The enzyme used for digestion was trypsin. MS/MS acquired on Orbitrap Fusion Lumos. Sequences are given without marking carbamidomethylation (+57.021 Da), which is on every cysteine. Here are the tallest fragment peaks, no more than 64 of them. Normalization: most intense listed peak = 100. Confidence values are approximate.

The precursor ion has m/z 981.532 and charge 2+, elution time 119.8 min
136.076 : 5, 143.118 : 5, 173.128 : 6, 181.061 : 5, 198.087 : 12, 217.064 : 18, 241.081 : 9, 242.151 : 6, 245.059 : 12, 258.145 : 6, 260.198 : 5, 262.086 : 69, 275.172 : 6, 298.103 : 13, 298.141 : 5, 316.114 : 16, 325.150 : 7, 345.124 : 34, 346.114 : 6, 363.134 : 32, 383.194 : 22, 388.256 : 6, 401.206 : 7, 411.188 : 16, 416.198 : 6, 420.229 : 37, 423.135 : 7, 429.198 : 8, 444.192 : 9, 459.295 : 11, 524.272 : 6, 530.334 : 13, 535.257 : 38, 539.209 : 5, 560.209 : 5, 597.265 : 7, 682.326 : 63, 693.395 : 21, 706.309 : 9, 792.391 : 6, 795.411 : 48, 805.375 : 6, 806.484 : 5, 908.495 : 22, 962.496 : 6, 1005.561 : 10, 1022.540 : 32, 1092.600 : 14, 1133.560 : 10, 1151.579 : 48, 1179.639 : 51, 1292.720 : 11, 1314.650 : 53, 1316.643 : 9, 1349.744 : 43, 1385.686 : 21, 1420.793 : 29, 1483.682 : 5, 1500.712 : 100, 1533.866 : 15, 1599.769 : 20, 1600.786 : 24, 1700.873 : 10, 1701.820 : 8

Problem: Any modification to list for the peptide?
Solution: No, none to report.

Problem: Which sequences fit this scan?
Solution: EEGILAGISSGAAIYAAIQK
Assignment confidence: 99%
Also possible: none

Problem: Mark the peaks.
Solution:
136.076	imm. Y
241.081	b2-H2O
242.151	int. LAG
258.145	y2-NH3
275.172	y2
298.103	b3-H2O
316.114	b3
388.256	y3
401.206	a4
411.188	b4-H2O
429.198	b4
459.295	y4
524.272	b5-H2O
530.334	y5
693.395	y6
806.484	y7
908.495	y19-NH3++
1092.600	y11
1179.639	y12
1292.720	y13
1349.744	y14
1420.793	y15
1533.866	y16
Likely interfering peptide: M(+15.99)NTVDAYENLLFDCLK (2+), giving y2 260.198, b2 262.086, b3 363.134, y3 420.229, y4 535.257, y5 682.326, y6 795.411, y8 1022.540, y9 1151.579, y10 1314.650, y11 1385.686, y12 1500.712, y13 1599.769